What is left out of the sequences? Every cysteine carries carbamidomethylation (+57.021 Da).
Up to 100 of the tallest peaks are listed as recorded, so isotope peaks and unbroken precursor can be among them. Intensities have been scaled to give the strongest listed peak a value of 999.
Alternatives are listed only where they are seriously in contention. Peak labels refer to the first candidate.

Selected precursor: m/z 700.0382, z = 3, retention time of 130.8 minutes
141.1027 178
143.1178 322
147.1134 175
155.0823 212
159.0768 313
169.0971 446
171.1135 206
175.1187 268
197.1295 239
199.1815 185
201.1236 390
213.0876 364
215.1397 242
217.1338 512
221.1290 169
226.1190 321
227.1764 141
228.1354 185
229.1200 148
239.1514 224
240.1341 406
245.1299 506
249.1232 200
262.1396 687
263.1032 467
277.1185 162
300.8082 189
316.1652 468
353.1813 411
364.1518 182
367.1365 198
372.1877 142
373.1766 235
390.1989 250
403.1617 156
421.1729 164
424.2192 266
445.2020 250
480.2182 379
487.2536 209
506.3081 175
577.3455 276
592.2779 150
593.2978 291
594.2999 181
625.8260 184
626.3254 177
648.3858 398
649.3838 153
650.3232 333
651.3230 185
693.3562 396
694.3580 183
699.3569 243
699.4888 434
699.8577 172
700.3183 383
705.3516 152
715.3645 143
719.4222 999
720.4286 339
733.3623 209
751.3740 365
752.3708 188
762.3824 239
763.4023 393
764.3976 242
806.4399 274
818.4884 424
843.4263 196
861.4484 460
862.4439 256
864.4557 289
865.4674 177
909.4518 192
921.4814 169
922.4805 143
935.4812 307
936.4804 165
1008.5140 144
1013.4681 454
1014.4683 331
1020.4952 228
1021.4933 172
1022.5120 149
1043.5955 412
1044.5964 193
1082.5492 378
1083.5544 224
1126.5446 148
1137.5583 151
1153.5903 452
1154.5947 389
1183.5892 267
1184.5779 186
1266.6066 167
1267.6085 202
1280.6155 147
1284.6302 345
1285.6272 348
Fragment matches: 175.1187: y1, 201.1236: b2, 226.1190: int. PGA, 228.1354: int. GAV, 487.2536: b5, 506.3081: y4, 577.3455: y5, 648.3858: y6, 649.3838: y6 iso1, 715.3645: b7, 719.4222: y7, 720.4286: y7 iso1, 806.4399: y16(2+), 818.4884: y8, 843.4263: b8, 861.4484: y17-H2O(2+), 1043.5955: y11, 1044.5964: y11 iso1, 1280.6155: b13
Leading candidate: ISSAQLDQPDPGAVAAAAIFR [high]
Chemical formula: C92H148N26O30; Monoisotopic mass: 2097.0855 Da; Mass error: +3.5 ppm; Backbone bonds with an ion: 11 of 20; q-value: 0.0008; Protein match: Triokinase/FMN cyclase (Tkfc, Q4KLZ6); Position in protein: 547-567; Protein's organism: Rattus norvegicus; Order not fixed by the main ion series: I1-S2, S3-Q5, L6-D7, P9-D10, P11-A13, A18-F20

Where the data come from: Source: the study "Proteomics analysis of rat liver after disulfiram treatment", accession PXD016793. The sample under study is from Rattus norvegicus. The sample: strain: Sprague-Dawley; material: liver; treatment: disulfiram; dose: 100 mg/kg body weight; medium: standard diet; time: 12 weeks. The digesting enzyme was trypsin. Note that the data were acquired on Q Exactive with HCD fragmentation.